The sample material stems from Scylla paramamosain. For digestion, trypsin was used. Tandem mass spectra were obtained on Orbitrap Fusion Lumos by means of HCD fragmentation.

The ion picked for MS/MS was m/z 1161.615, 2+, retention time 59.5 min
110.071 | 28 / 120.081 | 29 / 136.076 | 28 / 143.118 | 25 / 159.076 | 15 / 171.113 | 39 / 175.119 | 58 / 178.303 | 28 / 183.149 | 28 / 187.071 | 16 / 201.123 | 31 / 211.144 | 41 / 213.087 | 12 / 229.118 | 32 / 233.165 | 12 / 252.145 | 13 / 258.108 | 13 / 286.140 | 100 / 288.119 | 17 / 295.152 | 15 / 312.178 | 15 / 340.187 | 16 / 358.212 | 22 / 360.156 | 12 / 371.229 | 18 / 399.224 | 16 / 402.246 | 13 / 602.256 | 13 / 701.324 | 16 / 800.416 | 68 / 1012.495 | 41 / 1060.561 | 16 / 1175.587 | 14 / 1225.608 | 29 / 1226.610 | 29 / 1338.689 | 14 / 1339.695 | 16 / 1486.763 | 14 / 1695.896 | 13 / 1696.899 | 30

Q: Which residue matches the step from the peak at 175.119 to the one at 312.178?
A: Subtraction gives 137.059, which matches the residue mass of histidine (H) (137.059).

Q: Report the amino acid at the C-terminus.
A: R = arginine.

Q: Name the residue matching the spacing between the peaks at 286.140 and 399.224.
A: A gap of 113.084 fits leucine or isoleucine (L/I), residue mass 113.084.

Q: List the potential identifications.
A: {"GLDLVEPLFLGGVPDFQNVHR": "near certain, 99%"}

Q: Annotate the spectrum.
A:
| m/z | ion |
|---|---|
| 110.07 | imm H |
| 120.08 | imm F |
| 143.12 | a2 |
| 171.11 | b2 |
| 175.12 | y1 |
| 183.15 | internal-PL-28 |
| 201.12 | internal-LD-28 |
| 211.14 | internal-PL |
| 213.09 | internal-PD |
| 229.12 | internal-LD |
| 286.14 | b3 |
| 295.15 | y2-17 |
| 312.18 | y2 |
| 340.19 | internal-EPL |
| 358.21 | internal-PLF |
| 360.16 | internal-PDF |
| 371.23 | a4 |
| 399.22 | b4 |
| 602.26 | internal-PDFQN |
| 701.32 | internal-PDFQNV |
| 800.42 | y6 |
| 1012.50 | y8 |
| 1225.61 | y11 |
| 1226.61 | y11 isotope |
| 1338.69 | y12 |
| 1339.70 | y12 isotope |
| 1695.90 | y15 |

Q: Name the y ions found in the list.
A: y1, y2, y6, y8, y11, y12 and y15.